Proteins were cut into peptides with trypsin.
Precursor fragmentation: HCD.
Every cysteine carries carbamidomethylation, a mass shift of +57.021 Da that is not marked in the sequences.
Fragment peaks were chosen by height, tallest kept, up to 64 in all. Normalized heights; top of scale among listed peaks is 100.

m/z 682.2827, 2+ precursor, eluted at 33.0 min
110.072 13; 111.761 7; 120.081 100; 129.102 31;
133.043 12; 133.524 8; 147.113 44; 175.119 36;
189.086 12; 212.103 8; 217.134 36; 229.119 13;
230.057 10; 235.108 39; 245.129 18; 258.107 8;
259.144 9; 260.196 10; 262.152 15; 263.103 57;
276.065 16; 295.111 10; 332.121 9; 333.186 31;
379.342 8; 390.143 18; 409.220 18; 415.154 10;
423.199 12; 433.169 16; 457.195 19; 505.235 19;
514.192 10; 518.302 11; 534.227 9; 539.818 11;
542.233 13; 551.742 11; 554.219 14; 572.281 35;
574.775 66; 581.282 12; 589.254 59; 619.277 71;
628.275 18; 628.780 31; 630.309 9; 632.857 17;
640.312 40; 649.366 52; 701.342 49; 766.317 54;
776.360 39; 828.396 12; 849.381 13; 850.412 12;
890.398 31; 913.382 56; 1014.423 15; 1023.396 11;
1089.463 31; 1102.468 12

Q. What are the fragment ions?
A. 175.119 [y1] | 333.186 [y3] | 505.235 [y5] | 619.277 [y6] | 766.317 [y7] | 913.382 [y8] | 457.195 [y8++] | 1014.423 [y9] | 263.103 [b2] | 849.381 [y8-CH4SO] | 542.233 [y10-H2O++] | 332.121 [b3-H2O] | 433.169 [b4-H2O] | 235.108 [a2] | 120.081 [immonium F]

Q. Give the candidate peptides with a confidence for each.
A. FDSTFM[+15.9949]NGDSAR (firm)